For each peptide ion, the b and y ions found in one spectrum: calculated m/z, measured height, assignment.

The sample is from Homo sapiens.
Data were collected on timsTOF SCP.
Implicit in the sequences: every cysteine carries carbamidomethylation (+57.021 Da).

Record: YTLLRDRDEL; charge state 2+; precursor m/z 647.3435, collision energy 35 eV
265.12 51 b2
378.20 22 b3
532.27 100 y4
647.30 61 y5
647.39 36 b5
762.41 30 b6
916.48 36 y7

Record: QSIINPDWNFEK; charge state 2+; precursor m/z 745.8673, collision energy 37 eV
329.18 52 b3
423.22 11 y3
442.27 25 b4
537.27 36 y4
556.31 49 b5
723.35 27 y5
768.39 25 b7
838.37 33 y6
935.43 100 y7
1049.47 54 y8
1162.55 27 y9
1275.64 31 y10

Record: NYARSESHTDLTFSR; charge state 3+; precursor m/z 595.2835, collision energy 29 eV
262.15 41 y2
278.11 66 b2
409.22 80 y3
473.21 100 b8^2
510.27 79 y4
523.74 60 b9^2
532.26 85 y9^2
623.35 31 y5
718.35 58 y12^2
721.33 12 b6
738.38 35 y6
808.36 55 b7
835.40 40 y14^2
839.43 47 y7
945.42 40 b8
976.48 19 y8
1192.56 30 y10